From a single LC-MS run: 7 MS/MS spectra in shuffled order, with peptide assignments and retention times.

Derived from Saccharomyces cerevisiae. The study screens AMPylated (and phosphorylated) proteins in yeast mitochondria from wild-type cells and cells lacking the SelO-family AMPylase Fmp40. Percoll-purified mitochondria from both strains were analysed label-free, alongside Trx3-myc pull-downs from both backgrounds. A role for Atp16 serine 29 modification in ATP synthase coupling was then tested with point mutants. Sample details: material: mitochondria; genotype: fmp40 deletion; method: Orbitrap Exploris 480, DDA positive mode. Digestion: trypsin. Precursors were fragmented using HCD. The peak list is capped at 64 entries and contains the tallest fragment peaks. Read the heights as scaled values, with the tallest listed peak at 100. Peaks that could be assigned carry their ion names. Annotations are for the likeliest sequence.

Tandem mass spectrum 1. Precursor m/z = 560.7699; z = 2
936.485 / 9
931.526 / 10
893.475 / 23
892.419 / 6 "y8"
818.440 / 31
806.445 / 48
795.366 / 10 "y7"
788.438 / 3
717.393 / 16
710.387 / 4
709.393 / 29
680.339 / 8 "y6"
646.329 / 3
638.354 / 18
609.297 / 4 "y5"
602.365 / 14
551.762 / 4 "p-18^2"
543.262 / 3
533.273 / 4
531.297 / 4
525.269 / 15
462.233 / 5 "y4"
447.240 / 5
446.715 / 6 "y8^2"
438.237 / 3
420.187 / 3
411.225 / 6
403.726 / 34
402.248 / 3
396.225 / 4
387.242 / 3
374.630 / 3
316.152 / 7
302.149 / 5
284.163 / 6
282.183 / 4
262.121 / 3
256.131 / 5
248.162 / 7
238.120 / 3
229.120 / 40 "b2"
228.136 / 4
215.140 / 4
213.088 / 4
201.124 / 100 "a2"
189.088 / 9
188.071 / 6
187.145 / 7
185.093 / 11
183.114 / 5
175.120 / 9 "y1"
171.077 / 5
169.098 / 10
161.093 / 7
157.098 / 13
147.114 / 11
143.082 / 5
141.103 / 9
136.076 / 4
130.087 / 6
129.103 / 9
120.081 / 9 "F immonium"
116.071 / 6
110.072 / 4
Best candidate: LDPDAFGETR
Certainty: 0.99
Eluted at 32.7 min

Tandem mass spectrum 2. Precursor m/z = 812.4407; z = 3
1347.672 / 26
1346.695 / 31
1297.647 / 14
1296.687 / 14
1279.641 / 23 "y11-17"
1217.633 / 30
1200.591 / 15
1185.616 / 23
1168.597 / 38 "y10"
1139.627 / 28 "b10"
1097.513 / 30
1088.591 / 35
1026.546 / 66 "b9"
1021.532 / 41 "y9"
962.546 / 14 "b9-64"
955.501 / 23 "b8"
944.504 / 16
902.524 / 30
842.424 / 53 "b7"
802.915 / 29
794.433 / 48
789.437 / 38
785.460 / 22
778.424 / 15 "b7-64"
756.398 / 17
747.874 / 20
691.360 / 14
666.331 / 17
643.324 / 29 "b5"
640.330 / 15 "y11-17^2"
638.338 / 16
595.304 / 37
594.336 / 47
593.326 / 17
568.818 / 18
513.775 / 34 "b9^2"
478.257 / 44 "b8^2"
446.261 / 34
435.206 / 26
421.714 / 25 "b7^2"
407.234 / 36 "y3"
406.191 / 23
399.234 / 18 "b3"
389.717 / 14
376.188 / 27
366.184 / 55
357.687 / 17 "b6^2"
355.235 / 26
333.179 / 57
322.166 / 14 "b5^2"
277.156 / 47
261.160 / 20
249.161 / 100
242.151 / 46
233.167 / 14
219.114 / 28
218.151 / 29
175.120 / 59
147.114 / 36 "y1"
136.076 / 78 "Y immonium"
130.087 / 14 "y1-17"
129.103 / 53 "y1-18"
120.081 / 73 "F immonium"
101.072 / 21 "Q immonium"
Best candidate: RLEPM[Oxidation]AQLAIQFGNDSIKPYK
Certainty: 0.90
Eluted at 49.5 min

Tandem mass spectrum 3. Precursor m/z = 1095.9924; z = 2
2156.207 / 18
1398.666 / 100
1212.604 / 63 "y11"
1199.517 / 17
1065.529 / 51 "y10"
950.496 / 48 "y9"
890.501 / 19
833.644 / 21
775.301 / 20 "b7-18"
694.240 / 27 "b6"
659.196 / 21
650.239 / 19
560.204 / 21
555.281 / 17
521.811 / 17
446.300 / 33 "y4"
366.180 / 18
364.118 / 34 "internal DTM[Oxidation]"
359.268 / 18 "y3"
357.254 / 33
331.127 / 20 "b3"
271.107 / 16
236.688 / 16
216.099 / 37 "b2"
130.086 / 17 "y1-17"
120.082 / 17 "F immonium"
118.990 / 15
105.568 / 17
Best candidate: SQDTM[Oxidation]DVWFDSGSSWSVIK
Certainty: 0.99
Eluted at 73.0 min

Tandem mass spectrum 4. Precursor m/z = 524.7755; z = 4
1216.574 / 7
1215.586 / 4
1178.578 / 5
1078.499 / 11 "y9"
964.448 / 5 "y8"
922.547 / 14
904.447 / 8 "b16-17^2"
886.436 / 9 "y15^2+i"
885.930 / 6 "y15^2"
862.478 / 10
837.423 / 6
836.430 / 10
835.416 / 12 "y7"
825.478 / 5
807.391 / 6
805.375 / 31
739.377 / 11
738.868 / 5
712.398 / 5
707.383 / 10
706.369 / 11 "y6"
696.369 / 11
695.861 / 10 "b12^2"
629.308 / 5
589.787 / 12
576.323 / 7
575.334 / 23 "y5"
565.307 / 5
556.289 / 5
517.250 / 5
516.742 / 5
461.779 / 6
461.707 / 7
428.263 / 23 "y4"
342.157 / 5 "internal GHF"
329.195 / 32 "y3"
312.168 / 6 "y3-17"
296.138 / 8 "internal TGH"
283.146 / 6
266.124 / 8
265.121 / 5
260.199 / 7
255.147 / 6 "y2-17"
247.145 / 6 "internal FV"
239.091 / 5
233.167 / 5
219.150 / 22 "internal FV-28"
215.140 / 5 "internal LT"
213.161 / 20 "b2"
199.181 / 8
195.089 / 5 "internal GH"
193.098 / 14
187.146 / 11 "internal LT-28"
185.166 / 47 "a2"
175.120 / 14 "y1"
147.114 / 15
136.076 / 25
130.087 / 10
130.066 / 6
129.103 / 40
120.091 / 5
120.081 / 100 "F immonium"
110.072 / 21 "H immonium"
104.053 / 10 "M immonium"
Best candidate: VILTGHFLHNEEMFVGPR
Certainty: 0.99
Eluted at 51.0 min

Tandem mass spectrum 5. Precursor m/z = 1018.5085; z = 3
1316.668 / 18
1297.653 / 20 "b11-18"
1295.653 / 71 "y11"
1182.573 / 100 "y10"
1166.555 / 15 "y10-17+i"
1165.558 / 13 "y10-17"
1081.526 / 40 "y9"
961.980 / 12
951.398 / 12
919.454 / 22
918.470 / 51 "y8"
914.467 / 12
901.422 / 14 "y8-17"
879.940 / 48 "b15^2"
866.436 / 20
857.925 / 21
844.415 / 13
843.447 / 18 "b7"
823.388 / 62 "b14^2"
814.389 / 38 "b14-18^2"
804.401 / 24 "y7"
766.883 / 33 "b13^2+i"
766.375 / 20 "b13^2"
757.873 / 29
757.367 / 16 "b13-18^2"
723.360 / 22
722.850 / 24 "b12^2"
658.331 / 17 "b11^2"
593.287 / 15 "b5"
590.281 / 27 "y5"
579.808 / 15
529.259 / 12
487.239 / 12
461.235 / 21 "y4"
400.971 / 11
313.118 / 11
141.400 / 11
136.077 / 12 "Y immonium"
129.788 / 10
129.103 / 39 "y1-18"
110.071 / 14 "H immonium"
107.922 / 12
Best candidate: KTSEFLHETLEESNLITYNTIENAEK
Certainty: 0.99
Eluted at 66.4 min

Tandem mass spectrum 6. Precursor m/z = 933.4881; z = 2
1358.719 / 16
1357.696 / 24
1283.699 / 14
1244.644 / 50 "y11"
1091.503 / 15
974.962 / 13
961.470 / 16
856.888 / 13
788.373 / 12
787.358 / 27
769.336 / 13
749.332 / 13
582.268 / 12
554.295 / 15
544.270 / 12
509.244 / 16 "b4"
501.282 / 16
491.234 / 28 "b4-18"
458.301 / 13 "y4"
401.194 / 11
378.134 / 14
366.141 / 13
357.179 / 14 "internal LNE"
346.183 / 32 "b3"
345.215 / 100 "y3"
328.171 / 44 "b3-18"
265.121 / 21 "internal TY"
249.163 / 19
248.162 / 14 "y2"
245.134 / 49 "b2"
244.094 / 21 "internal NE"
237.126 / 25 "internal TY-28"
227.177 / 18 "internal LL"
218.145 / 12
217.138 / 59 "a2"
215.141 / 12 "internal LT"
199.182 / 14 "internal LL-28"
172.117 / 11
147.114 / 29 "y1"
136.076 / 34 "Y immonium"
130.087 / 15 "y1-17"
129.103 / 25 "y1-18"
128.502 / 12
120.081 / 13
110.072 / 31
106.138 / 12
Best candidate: MLTYISDDLLNEIPTK
Certainty: 0.99
Eluted at 77.0 min

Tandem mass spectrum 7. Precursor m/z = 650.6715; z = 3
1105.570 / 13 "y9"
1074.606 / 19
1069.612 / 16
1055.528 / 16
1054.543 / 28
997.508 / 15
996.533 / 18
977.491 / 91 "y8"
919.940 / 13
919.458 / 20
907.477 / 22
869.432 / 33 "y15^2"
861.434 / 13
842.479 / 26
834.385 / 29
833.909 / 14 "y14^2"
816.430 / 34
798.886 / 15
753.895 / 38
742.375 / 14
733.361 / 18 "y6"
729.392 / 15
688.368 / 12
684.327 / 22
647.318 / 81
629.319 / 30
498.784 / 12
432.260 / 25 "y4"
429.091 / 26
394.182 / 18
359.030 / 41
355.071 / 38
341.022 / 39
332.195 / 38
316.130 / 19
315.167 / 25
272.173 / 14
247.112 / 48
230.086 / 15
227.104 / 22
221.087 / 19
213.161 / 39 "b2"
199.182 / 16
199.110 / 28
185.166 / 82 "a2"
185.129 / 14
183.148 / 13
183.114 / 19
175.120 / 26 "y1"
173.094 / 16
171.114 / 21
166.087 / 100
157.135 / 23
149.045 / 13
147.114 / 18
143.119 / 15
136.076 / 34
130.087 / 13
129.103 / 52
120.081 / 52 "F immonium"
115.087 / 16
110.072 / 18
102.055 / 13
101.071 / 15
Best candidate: IVAANNFDKPFWDGSIR
Certainty: 0.99
Eluted at 56.9 min